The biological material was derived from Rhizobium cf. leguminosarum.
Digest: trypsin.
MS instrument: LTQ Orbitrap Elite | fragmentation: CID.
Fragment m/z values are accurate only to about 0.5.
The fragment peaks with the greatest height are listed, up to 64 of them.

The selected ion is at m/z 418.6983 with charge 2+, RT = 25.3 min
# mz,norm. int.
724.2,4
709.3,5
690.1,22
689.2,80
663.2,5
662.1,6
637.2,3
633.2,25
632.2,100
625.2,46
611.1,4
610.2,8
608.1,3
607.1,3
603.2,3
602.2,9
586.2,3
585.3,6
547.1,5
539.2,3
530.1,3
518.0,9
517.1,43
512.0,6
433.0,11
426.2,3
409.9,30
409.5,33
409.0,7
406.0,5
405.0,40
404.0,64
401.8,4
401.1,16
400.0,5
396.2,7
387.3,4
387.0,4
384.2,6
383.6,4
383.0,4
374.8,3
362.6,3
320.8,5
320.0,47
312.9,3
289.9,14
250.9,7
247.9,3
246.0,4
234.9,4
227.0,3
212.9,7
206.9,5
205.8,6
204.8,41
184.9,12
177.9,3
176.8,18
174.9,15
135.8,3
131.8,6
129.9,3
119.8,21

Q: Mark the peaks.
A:
  632.2 y5
  689.2 y6
  404.0 y3
  320.0 b3
  517.1 y4
  204.8 b2
  409.5 parent-H2O^2
  633.2 y5 isotope
  690.1 y6 isotope
  176.8 a2
  174.9 y1
  289.9 y2
  433.0 b4
  518.0 y4 isotope
  662.1 b6
  547.1 b5
  387.0 y3-NH3
  530.1 b5-NH3

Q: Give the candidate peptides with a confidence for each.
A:
#1 FGDLNDR (confidence 99%)

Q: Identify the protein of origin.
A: Cation transporter (A4A59_30895, A0A154ICD3, Rhizobium leguminosarum), residues 475 to 481 (shared; other genes: 15).